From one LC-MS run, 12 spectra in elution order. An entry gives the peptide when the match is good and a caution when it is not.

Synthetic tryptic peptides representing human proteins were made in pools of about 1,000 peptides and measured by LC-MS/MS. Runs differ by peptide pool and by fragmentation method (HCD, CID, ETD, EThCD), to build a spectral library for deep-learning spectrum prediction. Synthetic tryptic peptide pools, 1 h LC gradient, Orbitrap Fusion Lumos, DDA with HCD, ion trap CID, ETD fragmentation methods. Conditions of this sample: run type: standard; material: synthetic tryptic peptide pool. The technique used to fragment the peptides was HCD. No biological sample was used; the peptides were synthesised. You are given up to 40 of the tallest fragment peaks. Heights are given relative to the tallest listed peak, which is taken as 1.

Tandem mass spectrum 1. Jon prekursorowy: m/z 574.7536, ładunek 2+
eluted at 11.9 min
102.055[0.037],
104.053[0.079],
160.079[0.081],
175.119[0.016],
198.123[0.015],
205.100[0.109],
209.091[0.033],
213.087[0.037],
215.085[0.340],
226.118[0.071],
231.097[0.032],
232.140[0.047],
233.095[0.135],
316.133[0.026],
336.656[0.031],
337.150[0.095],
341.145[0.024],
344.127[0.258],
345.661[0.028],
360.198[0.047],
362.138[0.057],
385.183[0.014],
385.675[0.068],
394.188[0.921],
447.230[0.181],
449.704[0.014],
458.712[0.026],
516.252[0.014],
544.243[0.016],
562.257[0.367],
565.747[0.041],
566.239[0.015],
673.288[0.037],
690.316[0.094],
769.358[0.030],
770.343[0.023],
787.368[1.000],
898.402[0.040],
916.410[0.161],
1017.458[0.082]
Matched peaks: [(175.119, "y1"), (232.140, "y2"), (360.198, "y3"), (447.230, "y4"), (562.257, "y5"), (690.316, "y6"), (345.661, "y6++"), (787.368, "y7"), (394.188, "y7++"), (916.410, "y8"), (458.712, "y8++"), (1017.458, "y9"), (233.095, "b2"), (362.138, "b3"), (544.243, "y5-H2O"), (673.288, "y6-NH3"), (336.656, "y6-H2O++"), (337.150, "y6-NH3++"), (769.358, "y7-H2O"), (770.343, "y7-NH3"), (385.183, "y7-H2O++"), (385.675, "y7-NH3++"), (898.402, "y8-H2O"), (449.704, "y8-H2O++"), (215.085, "b2-H2O"), (344.127, "b3-H2O"), (205.100, "a2"), (565.747, "parent-H2O++"), (566.239, "parent-NH3++"), (198.123, "int(PQ-CO)"), (213.087, "int(TE-H2O)"), (226.118, "int(PQ)"), (231.097, "int(TE)"), (341.145, "int(PQN[+0.9840])"), (102.055, "immonium E"), (104.053, "immonium M")]
Suggested sequence: MTEPQN[+0.9840]SQGR, probability 0.98
Matched intensity: 97%; Precursor neutral mass: 1147.493 Da

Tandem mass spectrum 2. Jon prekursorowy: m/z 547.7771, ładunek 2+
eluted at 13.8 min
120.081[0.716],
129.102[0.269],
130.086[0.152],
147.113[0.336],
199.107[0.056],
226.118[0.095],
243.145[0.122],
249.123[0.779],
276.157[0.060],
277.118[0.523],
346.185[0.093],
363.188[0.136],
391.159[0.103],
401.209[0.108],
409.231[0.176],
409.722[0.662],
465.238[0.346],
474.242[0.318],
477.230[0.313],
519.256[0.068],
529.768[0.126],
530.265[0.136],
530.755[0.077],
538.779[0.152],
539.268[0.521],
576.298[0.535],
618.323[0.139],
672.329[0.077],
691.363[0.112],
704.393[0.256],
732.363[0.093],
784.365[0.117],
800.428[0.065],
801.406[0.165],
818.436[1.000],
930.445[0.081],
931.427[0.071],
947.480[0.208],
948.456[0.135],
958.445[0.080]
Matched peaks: [(147.113, "y1"), (276.157, "y2"), (363.188, "y3"), (477.230, "y4"), (576.298, "y5"), (704.393, "y6"), (818.436, "y7"), (409.722, "y7++"), (947.480, "y8"), (474.242, "y8++"), (277.118, "b2"), (391.159, "b3"), (519.256, "b4"), (618.323, "b5"), (732.363, "b6"), (129.102, "y1-H2O"), (130.086, "y1-NH3"), (800.428, "y7-H2O"), (465.238, "y8-H2O++"), (249.123, "a2"), (539.268, "parent-NH3++"), (243.145, "int(NK)"), (120.081, "immonium F")]
Suggested sequence: FENKVNSEK, probability 0.99
Matched intensity: 81%; Precursor neutral mass: 1093.540 Da

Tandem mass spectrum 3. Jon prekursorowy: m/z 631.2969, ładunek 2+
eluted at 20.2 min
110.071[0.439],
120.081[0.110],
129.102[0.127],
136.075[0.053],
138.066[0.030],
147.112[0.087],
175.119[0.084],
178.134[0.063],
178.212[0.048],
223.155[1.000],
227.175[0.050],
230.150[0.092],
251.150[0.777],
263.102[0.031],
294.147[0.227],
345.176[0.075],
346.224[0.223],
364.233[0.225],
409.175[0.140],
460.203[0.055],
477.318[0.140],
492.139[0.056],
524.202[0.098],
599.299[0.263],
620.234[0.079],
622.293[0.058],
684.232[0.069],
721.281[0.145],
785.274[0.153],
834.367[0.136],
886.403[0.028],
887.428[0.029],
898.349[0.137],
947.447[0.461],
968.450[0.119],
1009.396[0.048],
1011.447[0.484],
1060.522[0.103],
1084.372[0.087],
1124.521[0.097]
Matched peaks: [(147.112, "y1"), (294.147, "y2"), (409.175, "y3"), (524.202, "y4"), (684.232, "y5"), (785.274, "y6"), (1011.447, "y8"), (1124.521, "y9"), (251.150, "b2"), (364.233, "b3"), (477.318, "b4"), (968.450, "b8"), (129.102, "y1-H2O"), (230.150, "y2-CH4SO"), (345.176, "y3-CH4SO"), (460.203, "y4-CH4SO"), (620.234, "y5-CH4SO"), (721.281, "y6-CH4SO"), (834.367, "y7-CH4SO"), (947.447, "y8-CH4SO"), (1060.522, "y9-CH4SO"), (346.224, "b3-H2O"), (223.155, "a2"), (599.299, "parent-CH4SO++"), (622.293, "parent-H2O++"), (227.175, "int(II)"), (492.139, "int(TC[+57.0215]N[+0.9840]D)"), (110.071, "immonium H")]
Suggested sequence: HIIITC[+57.0215]N[+0.9840]DM[+15.9949]K, probability 0.99
Matched intensity: 89%; Precursor neutral mass: 1260.579 Da

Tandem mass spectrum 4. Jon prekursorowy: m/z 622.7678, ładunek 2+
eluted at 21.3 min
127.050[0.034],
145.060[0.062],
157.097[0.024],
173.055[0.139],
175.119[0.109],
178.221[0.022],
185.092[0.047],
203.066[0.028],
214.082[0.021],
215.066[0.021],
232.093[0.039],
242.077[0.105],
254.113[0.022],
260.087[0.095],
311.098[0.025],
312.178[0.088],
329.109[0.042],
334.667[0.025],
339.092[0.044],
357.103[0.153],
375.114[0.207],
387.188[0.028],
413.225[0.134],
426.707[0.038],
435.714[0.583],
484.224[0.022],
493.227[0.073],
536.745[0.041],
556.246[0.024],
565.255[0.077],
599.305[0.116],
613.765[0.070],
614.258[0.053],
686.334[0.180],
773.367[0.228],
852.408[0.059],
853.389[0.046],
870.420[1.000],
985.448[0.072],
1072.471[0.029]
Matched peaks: [(175.119, "y1"), (312.178, "y2"), (413.225, "y3"), (599.305, "y4"), (686.334, "y5"), (773.367, "y6"), (387.188, "y6++"), (870.420, "y7"), (435.714, "y7++"), (985.448, "y8"), (493.227, "y8++"), (1072.471, "y9"), (536.745, "y9++"), (565.255, "y10++"), (173.055, "b2"), (260.087, "b3"), (375.114, "b4"), (334.667, "y5-H2O++"), (852.408, "y7-H2O"), (853.389, "y7-NH3"), (426.707, "y7-H2O++"), (484.224, "y8-H2O++"), (556.246, "y10-H2O++"), (242.077, "b3-H2O"), (357.103, "b4-H2O"), (145.060, "a2"), (232.093, "a3"), (613.765, "parent-H2O++"), (614.258, "parent-NH3++"), (157.097, "int(PS-CO)"), (185.092, "int(PS)"), (203.066, "int(SD)")]
Suggested sequence: N[+0.9840]GSDPSSWTHR, probability 0.99
Matched intensity: 95%; Precursor neutral mass: 1243.521 Da

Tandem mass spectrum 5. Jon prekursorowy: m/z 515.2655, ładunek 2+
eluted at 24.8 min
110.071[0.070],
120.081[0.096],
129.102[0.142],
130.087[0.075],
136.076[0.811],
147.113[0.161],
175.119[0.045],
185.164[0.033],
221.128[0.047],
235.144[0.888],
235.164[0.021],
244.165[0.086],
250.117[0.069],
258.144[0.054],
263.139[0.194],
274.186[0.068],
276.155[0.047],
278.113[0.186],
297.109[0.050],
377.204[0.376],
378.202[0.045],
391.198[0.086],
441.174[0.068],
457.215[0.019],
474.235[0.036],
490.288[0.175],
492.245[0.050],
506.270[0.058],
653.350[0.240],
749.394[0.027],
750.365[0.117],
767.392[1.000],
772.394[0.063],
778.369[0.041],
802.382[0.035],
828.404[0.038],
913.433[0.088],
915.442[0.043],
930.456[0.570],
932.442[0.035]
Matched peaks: [(147.113, "y1"), (276.155, "y2"), (377.204, "y3"), (490.288, "y4"), (767.392, "y6"), (930.456, "y7"), (263.139, "b2"), (129.102, "y1-H2O"), (130.087, "y1-NH3"), (258.144, "y2-H2O"), (750.365, "y6-NH3"), (913.433, "y7-NH3"), (457.215, "y7-NH3++"), (235.144, "a2"), (250.117, "int(YN-CO)"), (278.113, "int(YN)"), (378.202, "int(YIT)"), (391.198, "int(NYI)"), (441.174, "int(YNY)"), (492.245, "int(NYIT)"), (136.076, "immonium Y")]
Suggested sequence: VYNYITEK, probability 0.99
Matched intensity: 82%; Precursor neutral mass: 1028.516 Da

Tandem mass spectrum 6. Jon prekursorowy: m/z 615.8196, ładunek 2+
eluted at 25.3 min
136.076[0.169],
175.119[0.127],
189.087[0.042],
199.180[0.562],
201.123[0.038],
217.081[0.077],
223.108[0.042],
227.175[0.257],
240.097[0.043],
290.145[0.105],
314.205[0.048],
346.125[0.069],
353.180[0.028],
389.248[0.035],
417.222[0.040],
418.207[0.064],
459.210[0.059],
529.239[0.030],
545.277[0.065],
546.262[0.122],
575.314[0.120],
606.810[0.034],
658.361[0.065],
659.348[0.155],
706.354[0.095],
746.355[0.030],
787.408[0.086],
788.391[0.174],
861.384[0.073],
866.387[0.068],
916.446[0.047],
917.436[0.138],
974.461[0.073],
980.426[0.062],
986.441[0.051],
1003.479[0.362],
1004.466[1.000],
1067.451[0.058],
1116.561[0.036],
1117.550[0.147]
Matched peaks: [(175.119, "y1"), (290.145, "y2"), (418.207, "y3"), (546.262, "y4"), (659.348, "y5"), (788.391, "y6"), (917.436, "y7"), (1004.466, "y8"), (1117.550, "y9"), (227.175, "b2"), (314.205, "b3"), (529.239, "y4-NH3"), (986.441, "y8-H2O"), (199.180, "a2"), (606.810, "parent-H2O++"), (189.087, "int(SE-CO)"), (201.123, "int(LS)"), (217.081, "int(SE)"), (346.125, "int(SEE)"), (459.210, "int(LSEE)")]
Suggested sequence: ILSEELQQN[+0.9840]R, probability 0.95
Matched intensity: 67%; Precursor neutral mass: 1229.625 Da

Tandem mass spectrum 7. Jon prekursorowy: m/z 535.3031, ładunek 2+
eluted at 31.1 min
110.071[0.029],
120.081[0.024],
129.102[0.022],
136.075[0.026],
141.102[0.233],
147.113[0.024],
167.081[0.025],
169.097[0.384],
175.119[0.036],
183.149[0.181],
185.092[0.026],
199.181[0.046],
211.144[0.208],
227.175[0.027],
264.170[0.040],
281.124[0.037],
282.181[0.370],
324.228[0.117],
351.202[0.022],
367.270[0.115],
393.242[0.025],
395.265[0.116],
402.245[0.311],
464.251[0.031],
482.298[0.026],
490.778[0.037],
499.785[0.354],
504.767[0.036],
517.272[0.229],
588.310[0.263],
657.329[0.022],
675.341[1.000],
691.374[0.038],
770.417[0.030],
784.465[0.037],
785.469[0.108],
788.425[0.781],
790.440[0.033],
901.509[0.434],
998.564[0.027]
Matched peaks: [(175.119, "y1"), (402.245, "y3"), (517.272, "y4"), (588.310, "y5"), (675.341, "y6"), (788.425, "y7"), (901.509, "y8"), (998.564, "y9"), (499.785, "y9++"), (169.097, "b2"), (282.181, "b3"), (395.265, "b4"), (482.298, "b5"), (657.329, "y6-H2O"), (770.417, "y7-H2O"), (490.778, "y9-H2O++"), (264.170, "b3-H2O"), (141.102, "a2"), (367.270, "a4"), (183.149, "int(PL-CO)"), (199.181, "int(LL-CO)"), (211.144, "int(PL)"), (227.175, "int(LL)"), (324.228, "int(PLL)")]
Suggested sequence: APLLSAN[+0.9840]NLR, probability 0.98
Matched intensity: 91%; Precursor neutral mass: 1068.592 Da

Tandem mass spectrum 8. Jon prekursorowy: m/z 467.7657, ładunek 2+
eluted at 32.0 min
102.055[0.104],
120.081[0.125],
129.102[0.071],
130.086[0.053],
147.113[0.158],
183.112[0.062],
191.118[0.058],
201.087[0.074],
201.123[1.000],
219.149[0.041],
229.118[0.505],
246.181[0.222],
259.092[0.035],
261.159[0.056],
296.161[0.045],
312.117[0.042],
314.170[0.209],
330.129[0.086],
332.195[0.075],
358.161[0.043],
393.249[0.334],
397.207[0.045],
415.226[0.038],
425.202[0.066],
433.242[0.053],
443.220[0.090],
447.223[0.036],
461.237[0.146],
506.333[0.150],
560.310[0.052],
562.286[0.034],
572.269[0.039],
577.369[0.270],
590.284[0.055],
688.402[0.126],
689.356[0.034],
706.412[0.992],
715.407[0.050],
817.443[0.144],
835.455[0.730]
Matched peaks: [(147.113, "y1"), (246.181, "y2"), (393.249, "y3"), (506.333, "y4"), (577.369, "y5"), (706.412, "y6"), (835.455, "y7"), (229.118, "b2"), (358.161, "b3"), (689.356, "b6"), (129.102, "y1-H2O"), (130.086, "y1-NH3"), (688.402, "y6-H2O"), (817.443, "y7-H2O"), (201.123, "a2"), (201.087, "int(EA)"), (259.092, "int(EE)"), (261.159, "int(LF)"), (296.161, "int(EAL-H2O)"), (312.117, "int(EEA-H2O)"), (314.170, "int(EAL)"), (330.129, "int(EEA)"), (332.195, "int(ALF)"), (443.220, "int(EEAL)"), (461.237, "int(EALF)"), (102.055, "immonium E"), (120.081, "immonium F")]
Suggested sequence: VEEALFVK, probability 0.99
Matched intensity: 90%; Precursor neutral mass: 933.517 Da

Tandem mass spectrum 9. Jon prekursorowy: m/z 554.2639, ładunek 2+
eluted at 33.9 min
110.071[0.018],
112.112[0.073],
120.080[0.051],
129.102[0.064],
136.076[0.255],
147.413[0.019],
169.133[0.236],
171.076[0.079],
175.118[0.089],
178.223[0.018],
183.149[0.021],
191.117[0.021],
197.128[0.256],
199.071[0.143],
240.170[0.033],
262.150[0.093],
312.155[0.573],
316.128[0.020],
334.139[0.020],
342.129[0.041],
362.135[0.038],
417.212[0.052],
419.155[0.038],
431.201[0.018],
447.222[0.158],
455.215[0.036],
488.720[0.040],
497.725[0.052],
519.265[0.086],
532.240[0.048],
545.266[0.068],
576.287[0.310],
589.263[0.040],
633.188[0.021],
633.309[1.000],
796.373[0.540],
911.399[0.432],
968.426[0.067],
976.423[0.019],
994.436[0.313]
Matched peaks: [(175.118, "y1"), (262.150, "y2"), (519.265, "y4"), (576.287, "y5"), (633.309, "y6"), (796.373, "y7"), (911.399, "y8"), (968.426, "y9"), (197.128, "b2"), (312.155, "b3"), (532.240, "b5"), (589.263, "b6"), (431.201, "y3-NH3"), (112.112, "a1"), (169.133, "a2"), (136.076, "immonium Y")]
Suggested sequence: [+26.0157]-LGDYGGAWSR, probability 0.65
Precursor neutral mass: 1106.513 Da

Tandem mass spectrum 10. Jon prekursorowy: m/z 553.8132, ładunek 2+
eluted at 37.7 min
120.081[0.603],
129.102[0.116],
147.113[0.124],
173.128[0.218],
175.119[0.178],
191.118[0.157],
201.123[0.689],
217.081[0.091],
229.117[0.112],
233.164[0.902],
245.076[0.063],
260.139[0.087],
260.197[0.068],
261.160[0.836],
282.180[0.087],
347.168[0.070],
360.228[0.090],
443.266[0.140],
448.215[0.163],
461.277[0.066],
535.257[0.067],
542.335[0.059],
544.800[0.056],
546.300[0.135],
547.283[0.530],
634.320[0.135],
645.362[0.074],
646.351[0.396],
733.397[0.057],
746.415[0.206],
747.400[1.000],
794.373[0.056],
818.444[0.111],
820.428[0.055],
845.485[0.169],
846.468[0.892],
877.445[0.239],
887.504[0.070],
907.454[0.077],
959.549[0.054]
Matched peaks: [(175.119, "y1"), (347.168, "y3"), (448.215, "y4"), (547.283, "y5"), (646.351, "y6"), (747.400, "y7"), (846.468, "y8"), (959.549, "y9"), (261.160, "b2"), (360.228, "b3"), (461.277, "b4"), (443.266, "b4-H2O"), (542.335, "b5-H2O"), (233.164, "a2"), (173.128, "int(VT-CO)"), (201.123, "int(VT)"), (120.081, "immonium F")]
Suggested sequence: FLVTVVTGN[+0.9840]R, probability 0.95
Matched intensity: 74%; Precursor neutral mass: 1105.612 Da

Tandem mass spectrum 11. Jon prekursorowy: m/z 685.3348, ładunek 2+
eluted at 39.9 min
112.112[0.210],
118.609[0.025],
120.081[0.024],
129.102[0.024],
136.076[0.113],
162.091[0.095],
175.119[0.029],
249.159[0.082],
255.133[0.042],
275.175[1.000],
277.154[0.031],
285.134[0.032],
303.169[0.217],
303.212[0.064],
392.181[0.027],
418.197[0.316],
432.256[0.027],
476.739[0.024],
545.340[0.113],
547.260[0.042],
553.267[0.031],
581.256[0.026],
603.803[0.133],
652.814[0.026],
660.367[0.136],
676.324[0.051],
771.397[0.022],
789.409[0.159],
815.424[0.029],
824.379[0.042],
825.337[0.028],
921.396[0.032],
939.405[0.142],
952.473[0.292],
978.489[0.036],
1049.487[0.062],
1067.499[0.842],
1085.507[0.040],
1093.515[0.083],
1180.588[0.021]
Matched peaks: no ion series assigned
Suggested sequence: unidentified
Precursor neutral mass: 1368.655 Da

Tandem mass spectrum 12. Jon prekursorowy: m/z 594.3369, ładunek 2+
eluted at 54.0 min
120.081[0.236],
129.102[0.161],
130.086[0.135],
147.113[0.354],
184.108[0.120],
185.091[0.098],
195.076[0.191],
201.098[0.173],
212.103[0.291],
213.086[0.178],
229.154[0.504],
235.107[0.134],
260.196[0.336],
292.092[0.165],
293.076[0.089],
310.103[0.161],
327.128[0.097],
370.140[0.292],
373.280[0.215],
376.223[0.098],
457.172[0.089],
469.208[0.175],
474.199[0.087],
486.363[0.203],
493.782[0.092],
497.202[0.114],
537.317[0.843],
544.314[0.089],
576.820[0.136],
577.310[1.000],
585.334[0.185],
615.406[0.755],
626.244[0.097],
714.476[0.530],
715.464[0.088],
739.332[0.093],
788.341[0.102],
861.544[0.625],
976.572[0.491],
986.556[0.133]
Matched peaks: [(147.113, "y1"), (260.196, "y2"), (373.280, "y3"), (486.363, "y4"), (615.406, "y5"), (714.476, "y6"), (861.544, "y7"), (976.572, "y8"), (537.317, "y9++"), (212.103, "b2"), (327.128, "b3"), (474.199, "b4"), (129.102, "y1-H2O"), (130.086, "y1-NH3"), (195.076, "b2-NH3"), (310.103, "b3-NH3"), (457.172, "b4-NH3"), (184.108, "a2"), (585.334, "parent-H2O++"), (185.091, "int(PD-CO)"), (213.086, "int(PD)"), (120.081, "immonium F")]
Suggested sequence: NPDFVELLLK, probability 0.99
Matched intensity: 64%; Precursor neutral mass: 1186.659 Da